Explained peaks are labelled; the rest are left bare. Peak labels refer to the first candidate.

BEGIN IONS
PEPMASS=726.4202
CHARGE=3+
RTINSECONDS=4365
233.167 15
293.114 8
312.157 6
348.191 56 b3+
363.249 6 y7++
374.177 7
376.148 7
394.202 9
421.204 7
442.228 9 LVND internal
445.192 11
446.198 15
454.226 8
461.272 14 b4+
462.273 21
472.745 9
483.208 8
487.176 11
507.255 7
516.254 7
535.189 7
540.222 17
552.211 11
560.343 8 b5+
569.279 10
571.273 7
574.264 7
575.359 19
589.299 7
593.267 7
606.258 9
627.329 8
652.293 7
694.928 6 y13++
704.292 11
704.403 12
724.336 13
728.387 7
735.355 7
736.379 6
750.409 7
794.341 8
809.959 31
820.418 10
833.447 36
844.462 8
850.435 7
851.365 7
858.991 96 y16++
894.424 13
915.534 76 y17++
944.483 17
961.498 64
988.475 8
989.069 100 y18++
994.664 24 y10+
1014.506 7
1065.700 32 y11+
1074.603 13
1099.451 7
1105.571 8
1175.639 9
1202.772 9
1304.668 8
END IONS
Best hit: SLFLVNDWHAGLVPILLAAK
Posterior probability: 0.90
Chemical formula: C105H165N25O25
Monoisotopic mass: 2176.2408 Da
Mass error: -1.0 ppm
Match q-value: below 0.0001

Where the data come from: Sample origin: Arabidopsis thaliana. GS-tagged KNL2 was affinity-purified on IgG magnetic beads from PSB-D cell extracts, separated by SDS-PAGE, and the gel lanes were sliced and digested in-gel with trypsin. Peptides were run on a C18 nanoLC coupled to a maXis plus UHR-QTOF with DDA and CID. Sample conditions: extract: IgG bead affinity purification, in-gel tryptic digest. Protein digestion was performed with trypsin. Data acquired on maXis.